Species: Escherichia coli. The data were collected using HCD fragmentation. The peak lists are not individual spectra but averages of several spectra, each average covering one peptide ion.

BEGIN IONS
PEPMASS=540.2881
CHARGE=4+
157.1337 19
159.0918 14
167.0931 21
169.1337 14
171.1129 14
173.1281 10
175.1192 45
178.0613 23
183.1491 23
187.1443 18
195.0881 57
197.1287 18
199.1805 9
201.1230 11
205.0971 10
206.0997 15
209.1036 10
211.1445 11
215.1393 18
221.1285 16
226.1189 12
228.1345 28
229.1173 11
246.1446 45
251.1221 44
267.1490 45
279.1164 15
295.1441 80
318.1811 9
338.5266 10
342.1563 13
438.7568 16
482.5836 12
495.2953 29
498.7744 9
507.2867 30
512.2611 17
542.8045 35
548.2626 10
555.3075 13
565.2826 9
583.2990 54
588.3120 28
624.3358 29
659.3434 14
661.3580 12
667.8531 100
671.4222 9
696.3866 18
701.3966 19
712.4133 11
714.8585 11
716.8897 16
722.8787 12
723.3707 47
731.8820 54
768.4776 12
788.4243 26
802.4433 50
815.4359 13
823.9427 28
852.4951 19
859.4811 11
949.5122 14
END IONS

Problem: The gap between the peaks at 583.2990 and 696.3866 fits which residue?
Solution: A residue mass of 113.0841, that of leucine or isoleucine (L/I), matches the observed gap of 113.0876.

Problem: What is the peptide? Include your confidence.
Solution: GHFGLALQSYAHFTSPIRR
Confidence: 0.99
Next best: nothing close

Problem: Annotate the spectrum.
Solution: y_1 +R at 175.1192, y_7++ at 438.7568, y_8++ +H at 507.2867, y_8+++ at 338.5266, y_9++ +A at 542.8045, y_10++ +Y at 624.3358, y_11++ +S at 667.8531, y_12++ +Q at 731.8820, y_13++ +L at 788.4243, y_14++ +A at 823.9427, b_2 +GH at 195.0881, b_3 +F at 342.1563, b_5 +GL at 512.2611, b_6 +A at 583.2990, b_7 +L at 696.3866, y_6-NH3 at 712.4133, y_7-NH3 at 859.4811, y_8-NH3++ at 498.7744, y_11-NH3++ at 659.3434, y_12-H2O++ at 722.8787, y_12-NH3++ at 723.3707, y_14-NH3++ at 815.4359, a_2 at 167.0931, a_6 at 555.3075, int GL at 171.1129, int PI-CO at 183.1491, int FG at 205.0971, int AH at 209.1036, int PI at 211.1445, int FGL at 318.1811

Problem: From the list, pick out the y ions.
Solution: y1, y7, y8, y9, y10, y11, y12, y13 and y14.

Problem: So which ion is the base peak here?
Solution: At m/z 667.8531: y_11++, corresponding to the last 11 residues (SYAHFTSPIRR), charge 2+.

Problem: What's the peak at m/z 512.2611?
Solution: m/z 512.2611: b_5, the first 5 residues (GHFGL), charge 1+.